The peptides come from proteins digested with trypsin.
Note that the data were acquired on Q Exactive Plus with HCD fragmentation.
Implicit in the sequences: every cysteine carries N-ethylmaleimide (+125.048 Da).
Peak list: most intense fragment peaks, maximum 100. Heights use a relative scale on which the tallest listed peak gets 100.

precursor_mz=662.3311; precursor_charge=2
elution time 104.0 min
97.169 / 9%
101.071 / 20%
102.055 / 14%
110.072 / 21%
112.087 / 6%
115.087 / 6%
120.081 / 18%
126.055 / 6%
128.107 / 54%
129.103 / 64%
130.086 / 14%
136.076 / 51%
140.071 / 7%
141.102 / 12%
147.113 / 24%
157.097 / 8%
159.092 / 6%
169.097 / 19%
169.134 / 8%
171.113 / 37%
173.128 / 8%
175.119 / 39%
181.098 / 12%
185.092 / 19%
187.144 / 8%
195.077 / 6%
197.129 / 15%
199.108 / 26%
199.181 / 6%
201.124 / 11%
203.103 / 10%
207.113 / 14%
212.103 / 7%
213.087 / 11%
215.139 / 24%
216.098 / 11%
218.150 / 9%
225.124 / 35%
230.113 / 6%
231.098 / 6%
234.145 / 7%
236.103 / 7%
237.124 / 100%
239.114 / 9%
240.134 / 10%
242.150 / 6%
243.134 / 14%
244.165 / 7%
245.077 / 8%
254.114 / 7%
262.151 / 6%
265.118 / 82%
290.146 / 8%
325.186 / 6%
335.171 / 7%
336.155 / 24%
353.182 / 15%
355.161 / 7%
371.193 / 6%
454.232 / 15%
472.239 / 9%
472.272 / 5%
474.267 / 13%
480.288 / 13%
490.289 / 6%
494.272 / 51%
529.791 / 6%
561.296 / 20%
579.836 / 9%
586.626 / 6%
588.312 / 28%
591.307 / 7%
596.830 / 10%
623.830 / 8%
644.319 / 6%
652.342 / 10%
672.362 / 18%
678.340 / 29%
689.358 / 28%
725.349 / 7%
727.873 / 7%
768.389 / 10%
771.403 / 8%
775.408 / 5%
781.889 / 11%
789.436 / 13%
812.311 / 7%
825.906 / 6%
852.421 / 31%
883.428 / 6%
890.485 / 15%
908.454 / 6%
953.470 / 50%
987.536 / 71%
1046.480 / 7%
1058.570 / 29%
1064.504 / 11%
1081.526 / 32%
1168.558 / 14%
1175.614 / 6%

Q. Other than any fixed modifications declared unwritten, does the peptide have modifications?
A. Yes, this peptide carries acetylation on the N-terminus.

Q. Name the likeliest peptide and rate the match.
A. (ac)-LSQTYQSALDR
Est. probability: 85%

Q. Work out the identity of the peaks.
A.
a1	128.107
Imm-Y	136.076
y8	953.470
y1	175.119
b2-H2O	225.124
y9	1081.526
y7	852.421
y6	689.358
a2	215.139
y5	561.296
Imm-Q	101.071
b3-H2O	353.182
b4-H2O	454.232
y10	1168.558
b2	243.134
y4	474.267
y9-NH3	1064.504
b4	472.239
y2	290.146
Imm-R-NH3	112.087
b3	371.193